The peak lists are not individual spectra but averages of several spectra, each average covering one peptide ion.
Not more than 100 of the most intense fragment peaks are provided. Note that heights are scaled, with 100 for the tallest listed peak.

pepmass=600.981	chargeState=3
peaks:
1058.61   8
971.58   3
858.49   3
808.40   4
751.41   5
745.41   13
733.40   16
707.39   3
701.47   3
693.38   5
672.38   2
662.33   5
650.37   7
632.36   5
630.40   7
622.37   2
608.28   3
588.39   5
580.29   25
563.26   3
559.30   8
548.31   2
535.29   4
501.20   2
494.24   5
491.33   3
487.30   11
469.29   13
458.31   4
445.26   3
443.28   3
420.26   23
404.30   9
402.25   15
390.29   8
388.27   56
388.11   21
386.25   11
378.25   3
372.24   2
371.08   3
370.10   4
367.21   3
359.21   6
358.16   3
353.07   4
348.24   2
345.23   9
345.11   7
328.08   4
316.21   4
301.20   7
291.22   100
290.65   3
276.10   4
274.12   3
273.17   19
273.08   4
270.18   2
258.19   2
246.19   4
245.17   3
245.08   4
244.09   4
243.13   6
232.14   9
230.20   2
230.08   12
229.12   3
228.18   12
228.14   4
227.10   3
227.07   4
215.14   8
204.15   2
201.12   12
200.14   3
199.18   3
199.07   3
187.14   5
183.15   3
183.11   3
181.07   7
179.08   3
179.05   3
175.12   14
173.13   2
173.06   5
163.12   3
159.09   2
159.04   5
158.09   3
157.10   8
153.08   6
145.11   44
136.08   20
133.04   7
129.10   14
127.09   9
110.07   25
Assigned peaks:
y1 +K(itraq4)	291.22
y2 +E	420.26
y3 +C(cam)	580.29
y3^2+	290.65
y4 +I	693.38
y5 +D	808.40
b1 +(itraq4)-Q	273.17
b2 +I	386.25
b3 +T	487.30
b4 +Y	650.37
b5 +T	751.41
y2-18	402.25
y3-17	563.26
b3-18	469.29
b4-18	632.36
b5-18	733.40
a1	245.17
a4	622.37
internal LED	358.16
imm C(cam)	133.04
imm Y	136.08
cleaved tag	145.11
Top candidate: (itraq4)-QITYTLEDIC(cam)EK(itraq4)
Probability: 99%
Lower-ranked matches: none
Modified residues: an iTRAQ 4-plex tag on the N-terminus, carbamidomethylation on C10 and an iTRAQ 4-plex tag on K12 | Elemental formula: C73[13C]6H129N17[15N]2O26S | Bonds covered: 10 of 11 | Protein match: Niemann-Pick type C1-related protein (NCR1, Q8I266) | Protein's organism: Plasmodium falciparum

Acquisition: The sample was prepared from Plasmodium falciparum. MS/MS fragmentation: HCD.